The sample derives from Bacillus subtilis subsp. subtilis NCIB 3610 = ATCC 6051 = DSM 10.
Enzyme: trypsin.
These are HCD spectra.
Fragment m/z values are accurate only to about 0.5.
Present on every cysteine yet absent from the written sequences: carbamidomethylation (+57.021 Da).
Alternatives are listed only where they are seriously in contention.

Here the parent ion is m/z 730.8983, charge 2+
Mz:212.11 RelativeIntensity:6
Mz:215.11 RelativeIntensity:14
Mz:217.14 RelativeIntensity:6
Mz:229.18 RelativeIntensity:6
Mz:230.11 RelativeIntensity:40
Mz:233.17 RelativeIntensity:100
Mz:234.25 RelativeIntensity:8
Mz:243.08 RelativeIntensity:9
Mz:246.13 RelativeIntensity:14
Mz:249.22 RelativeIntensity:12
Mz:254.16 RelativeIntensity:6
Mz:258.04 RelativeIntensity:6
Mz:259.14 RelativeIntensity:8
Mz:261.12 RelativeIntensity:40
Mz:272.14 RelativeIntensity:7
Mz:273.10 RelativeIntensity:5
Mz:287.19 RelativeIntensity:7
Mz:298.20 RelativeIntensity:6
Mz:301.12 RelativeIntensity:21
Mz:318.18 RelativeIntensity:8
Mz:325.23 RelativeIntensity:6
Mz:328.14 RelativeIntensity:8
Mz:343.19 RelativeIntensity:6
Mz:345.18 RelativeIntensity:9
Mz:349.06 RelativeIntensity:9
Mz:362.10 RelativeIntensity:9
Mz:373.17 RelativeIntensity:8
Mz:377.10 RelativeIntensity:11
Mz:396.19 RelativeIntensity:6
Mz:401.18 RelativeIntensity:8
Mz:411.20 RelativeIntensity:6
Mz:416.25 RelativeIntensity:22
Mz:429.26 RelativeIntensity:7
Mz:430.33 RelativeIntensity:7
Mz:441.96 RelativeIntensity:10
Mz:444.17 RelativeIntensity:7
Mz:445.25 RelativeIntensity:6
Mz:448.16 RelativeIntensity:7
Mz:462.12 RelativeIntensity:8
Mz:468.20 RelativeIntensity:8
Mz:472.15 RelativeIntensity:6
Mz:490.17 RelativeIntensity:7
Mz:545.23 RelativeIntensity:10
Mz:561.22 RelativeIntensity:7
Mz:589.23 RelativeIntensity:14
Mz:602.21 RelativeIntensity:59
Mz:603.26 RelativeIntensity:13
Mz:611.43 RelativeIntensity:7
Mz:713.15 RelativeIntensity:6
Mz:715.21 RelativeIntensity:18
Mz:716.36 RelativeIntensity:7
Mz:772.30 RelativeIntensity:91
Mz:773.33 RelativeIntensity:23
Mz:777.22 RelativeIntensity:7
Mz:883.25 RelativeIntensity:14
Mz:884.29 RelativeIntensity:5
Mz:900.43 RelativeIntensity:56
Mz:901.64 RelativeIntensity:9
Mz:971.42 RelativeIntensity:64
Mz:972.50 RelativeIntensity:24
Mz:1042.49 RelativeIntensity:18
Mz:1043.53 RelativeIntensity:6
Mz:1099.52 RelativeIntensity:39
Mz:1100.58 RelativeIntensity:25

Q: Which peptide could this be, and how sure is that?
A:
1. FITGAAQGIGEAVAR (0.99)

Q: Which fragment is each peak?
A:
m/z 233.17: a2
m/z 243.08: b2-H2O
m/z 246.13: y2
m/z 261.12: b2
m/z 328.14: y3-NH3
m/z 345.18: y3
m/z 362.10: b3
m/z 401.18: b4-H2O
m/z 416.25: y4
m/z 462.12: a5
m/z 472.15: b5-H2O
m/z 490.17: b5
m/z 545.23: y5
m/z 561.22: b6
m/z 602.21: y6
m/z 603.26: y6 13C
m/z 715.21: y7
m/z 716.36: y7 13C
m/z 772.30: y8
m/z 773.33: y8 13C
m/z 900.43: y9
m/z 971.42: y10
m/z 972.50: y10 13C
m/z 1042.49: y11
m/z 1043.53: y11 13C
m/z 1099.52: y12
m/z 1100.58: y12 13C

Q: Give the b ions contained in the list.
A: b2, b3, b5 and b6.

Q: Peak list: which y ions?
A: y2, y3, y4, y5, y6, y7, y8, y9, y10, y11 and y12.